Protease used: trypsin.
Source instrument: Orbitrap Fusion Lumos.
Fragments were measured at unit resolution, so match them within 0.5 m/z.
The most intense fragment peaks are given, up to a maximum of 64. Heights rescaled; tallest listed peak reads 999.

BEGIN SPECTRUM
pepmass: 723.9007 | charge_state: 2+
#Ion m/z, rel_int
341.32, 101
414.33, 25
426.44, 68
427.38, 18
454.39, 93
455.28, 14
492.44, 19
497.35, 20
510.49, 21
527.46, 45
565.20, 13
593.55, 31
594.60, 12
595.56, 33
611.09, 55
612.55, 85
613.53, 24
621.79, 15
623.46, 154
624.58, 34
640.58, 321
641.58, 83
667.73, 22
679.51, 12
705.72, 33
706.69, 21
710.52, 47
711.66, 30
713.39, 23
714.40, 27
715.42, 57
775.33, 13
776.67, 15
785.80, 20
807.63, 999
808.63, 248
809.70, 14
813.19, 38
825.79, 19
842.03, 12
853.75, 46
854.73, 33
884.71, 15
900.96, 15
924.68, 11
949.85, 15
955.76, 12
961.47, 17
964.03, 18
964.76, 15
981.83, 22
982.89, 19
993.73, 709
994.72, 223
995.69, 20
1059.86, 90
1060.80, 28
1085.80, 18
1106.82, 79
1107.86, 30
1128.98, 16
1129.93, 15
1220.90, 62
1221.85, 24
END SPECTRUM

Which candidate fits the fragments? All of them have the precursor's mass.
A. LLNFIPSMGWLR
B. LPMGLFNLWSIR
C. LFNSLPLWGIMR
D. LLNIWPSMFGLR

Select D (LLNIWPSMFGLR). Looking at matched b and y ions, we get 6 for A, 1 for B, 4 for C and 14 for D.

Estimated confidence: 0.99
Peaks accounted for: 341.32 is b3 | 426.44 is a4 | 454.39 is b4 | 455.28 is b4 iso1 | 497.35 is y8++ | 611.09 is y10++ | 612.55 is a5 | 623.46 is y5 or b5-NH3 | 640.58 is b5 | 641.58 is b5 iso1 | 667.73 is y11++ | 710.52 is y6 | 807.63 is y7 | 808.63 is y7 iso1 | 993.73 is y8 | 994.72 is y8 iso1 | 1106.82 is y9 | 1107.86 is y9 iso1 | 1220.90 is y10 | 1221.85 is y10 iso1